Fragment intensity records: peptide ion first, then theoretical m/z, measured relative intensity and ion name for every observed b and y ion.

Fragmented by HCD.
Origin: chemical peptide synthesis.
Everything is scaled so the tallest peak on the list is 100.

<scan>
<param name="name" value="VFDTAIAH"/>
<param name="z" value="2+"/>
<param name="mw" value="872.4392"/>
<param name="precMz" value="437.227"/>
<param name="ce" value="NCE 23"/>
<mass_to_charge>156.077 227.114 247.144 340.198 362.171 387.693 411.235 512.283 627.310 774.378</mass_to_charge>
<rel>10 11 29 5 8 3 8 17 100 41</rel>
<label>"y1" "y2" "b2" "y3" "b3" "y7++" "y4" "y5" "y6" "y7"</label>
</scan>

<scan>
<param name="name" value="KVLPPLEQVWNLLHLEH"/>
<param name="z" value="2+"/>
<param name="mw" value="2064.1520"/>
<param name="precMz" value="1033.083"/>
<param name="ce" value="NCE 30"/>
<mass_to_charge>156.077 285.119 341.255 398.203 438.307 535.262 648.346 709.414 761.430 777.487 814.433 834.485 862.960 875.473 891.027 905.545 919.502 955.549 1004.614 1061.553 1160.621 1288.680 1530.904</mass_to_charge>
<rel>6 5 13 8 2 8 3 1 2 3 2 6 100 3 8 1 13 19 2 4 2 2 1</rel>
<label>"y1" "y2" "b3" "y3" "b4" "y4" "y5" "b12++" "y6" "b7" "y13++" "b14++" "y14++" "y7" "b15++" "b8" "y15++" "b16++" "b9" "y8" "y9" "y10" "b13"</label>
</scan>

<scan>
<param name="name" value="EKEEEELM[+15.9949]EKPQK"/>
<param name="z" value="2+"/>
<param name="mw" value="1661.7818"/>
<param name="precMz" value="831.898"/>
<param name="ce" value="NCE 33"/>
<mass_to_charge>147.113 258.145 275.171 372.224 387.187 500.319 516.230 574.287 629.362 638.808 645.273 694.816 703.329 758.845 767.377 774.315 776.397 887.399 889.481 1018.524 1034.435 1147.566 1163.477 1276.609 1291.572 1388.625 1405.651</mass_to_charge>
<rel>6 22 6 100 28 26 8 1 11 2 7 3 11 6 12 7 18 8 18 16 5 16 6 18 11 2 20</rel>
<label>"y1" "b2" "y2" "y3" "b3" "y4" "b4" "y9++" "y5" "y10++" "b5" "b11++" "y11++" "b12++" "y12++" "b6" "y6" "b7" "y7" "y8" "b8" "y9" "b9" "y10" "b10" "b11" "y11"</label>
</scan>

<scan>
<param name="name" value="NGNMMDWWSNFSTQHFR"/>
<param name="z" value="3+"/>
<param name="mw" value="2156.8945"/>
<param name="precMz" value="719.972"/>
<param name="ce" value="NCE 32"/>
<mass_to_charge>172.072 175.119 286.115 322.187 417.155 459.246 518.752 562.268 587.305 655.307 688.353 748.347 775.385 805.860 871.381 922.453 936.901 1036.496 1123.528 1309.607 1495.687 1610.714</mass_to_charge>
<rel>33 20 39 26 14 33 8 19 19 27 26 18 65 15 13 29 7 39 100 35 6 5</rel>
<label>"b2" "y1" "b3" "y2" "b4" "y3" "y8++" "y9++" "y4" "y10++" "y5" "y11++" "y6" "y12++" "y13++" "y7" "y14++" "y8" "y9" "y10" "y11" "y12"</label>
</scan>

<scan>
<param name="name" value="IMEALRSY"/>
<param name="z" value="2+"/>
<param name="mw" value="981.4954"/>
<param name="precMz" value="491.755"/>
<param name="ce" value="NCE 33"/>
<mass_to_charge>182.081 245.132 269.113 374.174 425.214 435.213 538.298 609.336 738.378 869.419</mass_to_charge>
<rel>4 14 1 2 4 2 8 29 100 46</rel>
<label>"y1" "b2" "y2" "b3" "y3" "y7++" "y4" "y5" "y6" "y7"</label>
</scan>

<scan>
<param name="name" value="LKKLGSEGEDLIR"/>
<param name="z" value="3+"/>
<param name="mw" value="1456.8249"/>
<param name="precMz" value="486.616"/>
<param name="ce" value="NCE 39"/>
<mass_to_charge>175.119 201.147 242.186 288.203 314.213 370.281 378.734 401.287 407.245 483.365 516.314 529.280 540.387 608.830 645.357 672.878 702.378 831.421 918.453 975.474 1057.552 1088.558</mass_to_charge>
<rel>100 3 18 53 3 11 1 73 2 3 63 1 2 13 14 9 48 8 6 33 1 25</rel>
<label>"y1" "y3++" "b2" "y2" "b6++" "b3" "b7++" "y3" "b8++" "b4" "y4" "b10++" "b5" "y11++" "y5" "y12++" "y6" "y7" "y8" "y9" "b10" "y10"</label>
</scan>

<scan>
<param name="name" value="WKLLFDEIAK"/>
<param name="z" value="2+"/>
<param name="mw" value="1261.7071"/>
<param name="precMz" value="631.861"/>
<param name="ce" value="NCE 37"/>
<mass_to_charge>147.113 218.150 315.182 331.234 428.266 460.277 538.821 541.350 575.304 688.418 722.372 803.445 835.456 932.488 948.540 1076.635</mass_to_charge>
<rel>42 76 42 44 55 40 13 6 38 2 64 3 78 5 100 15</rel>
<label>"y1" "y2" "b2" "y3" "b3" "y4" "y9++" "b4" "y5" "b5" "y6" "b6" "y7" "b7" "y8" "y9"</label>
</scan>

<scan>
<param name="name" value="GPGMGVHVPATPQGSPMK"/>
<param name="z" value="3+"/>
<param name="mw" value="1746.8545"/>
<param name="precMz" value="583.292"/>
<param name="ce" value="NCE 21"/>
<mass_to_charge>147.113 155.081 212.103 318.650 343.143 368.184 372.689 375.206 416.710 423.213 502.753 507.258 519.260 551.279 556.792 615.308 625.322 636.292 647.318 674.856 687.335 703.366 735.361 744.371 768.887 797.397 845.419 903.451 916.456 1004.498 1013.508</mass_to_charge>
<rel>2 8 3 4 5 13 100 2 1 10 39 47 7 2 4 3 2 7 5 1 1 20 27 54 6 42 5 6 2 32 19</rel>
<label>"y1" "b2" "b3" "b7++" "b4" "b8++" "y7++" "y3" "b9++" "y8++" "b11++" "y10++" "y5" "b12++" "y11++" "b13++" "y12++" "b7" "y6" "y13++" "b15++" "y14++" "b8" "y7" "y15++" "y16++" "y8" "b10" "y9" "b11" "y10"</label>
</scan>

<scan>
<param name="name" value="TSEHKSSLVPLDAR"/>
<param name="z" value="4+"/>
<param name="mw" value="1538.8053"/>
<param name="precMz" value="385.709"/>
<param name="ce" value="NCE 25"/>
<mass_to_charge>175.119 189.087 246.156 286.164 361.183 379.177 435.719 455.188 474.267 485.254 533.780 543.319 571.320 583.283 670.315 683.354 757.348 870.432 969.500</mass_to_charge>
<rel>11 7 76 74 100 2 41 4 37 84 14 5 75 3 3 1 2 9 2</rel>
<label>"y1" "b2" "y2" "y5++" "y3" "b7++" "b8++" "b4" "y4" "b9++" "b10++" "y10++" "y5" "b5" "b6" "b13++" "b7" "b8" "b9"</label>
</scan>

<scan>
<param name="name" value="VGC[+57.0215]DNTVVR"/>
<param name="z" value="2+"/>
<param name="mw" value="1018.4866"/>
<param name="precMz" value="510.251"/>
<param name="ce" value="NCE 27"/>
<mass_to_charge>157.097 175.119 274.187 317.128 373.256 432.155 432.206 460.716 474.303 546.198 588.346 647.245 703.373 746.314 845.382 863.404 920.425</mass_to_charge>
<rel>20 23 21 18 18 6 86 24 18 2 32 2 61 2 2 36 100</rel>
<label>"b2" "y1" "y2" "b3" "y3" "b4" "y7++" "y8++" "y4" "b5" "y5" "b6" "y6" "b7" "b8" "y7" "y8"</label>
</scan>

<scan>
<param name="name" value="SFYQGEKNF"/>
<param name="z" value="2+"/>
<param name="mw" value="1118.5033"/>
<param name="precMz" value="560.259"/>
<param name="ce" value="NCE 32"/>
<mass_to_charge>166.086 235.108 280.129 398.171 408.224 537.267 594.288 722.347 885.410</mass_to_charge>
<rel>78 88 21 26 38 22 100 26 59</rel>
<label>"y1" "b2" "y2" "b3" "y3" "y4" "y5" "y6" "y7"</label>
</scan>

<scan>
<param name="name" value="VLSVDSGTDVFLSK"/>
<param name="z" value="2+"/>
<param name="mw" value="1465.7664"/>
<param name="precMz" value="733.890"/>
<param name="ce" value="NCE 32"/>
<mass_to_charge>147.113 213.160 234.145 300.192 347.229 494.297 514.287 593.366 684.356 708.393 809.440 866.462 874.415 953.494 1068.521 1167.589 1254.621 1367.705</mass_to_charge>
<rel>15 100 27 34 19 41 2 18 1 9 9 28 2 46 86 20 85 4</rel>
<label>"y1" "b2" "y2" "b3" "y3" "y4" "b5" "y5" "y13++" "y6" "y7" "y8" "b9" "y9" "y10" "y11" "y12" "y13"</label>
</scan>

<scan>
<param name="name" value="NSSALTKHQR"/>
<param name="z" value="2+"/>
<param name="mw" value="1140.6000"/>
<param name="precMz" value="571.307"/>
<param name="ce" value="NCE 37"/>
<mass_to_charge>175.119 202.082 289.114 303.178 335.193 360.151 391.735 427.254 440.236 470.770 473.235 484.251 514.286 568.331 669.379 782.463 839.437 853.500 940.532 1027.564</mass_to_charge>
<rel>32 47 8 25 10 13 13 17 66 23 2 2 23 47 100 61 2 54 59 6</rel>
<label>"y1" "b2" "b3" "y2" "y5++" "b4" "y6++" "y7++" "y3" "y8++" "b5" "b9++" "y9++" "y4" "y5" "y6" "b8" "y7" "y8" "y9"</label>
</scan>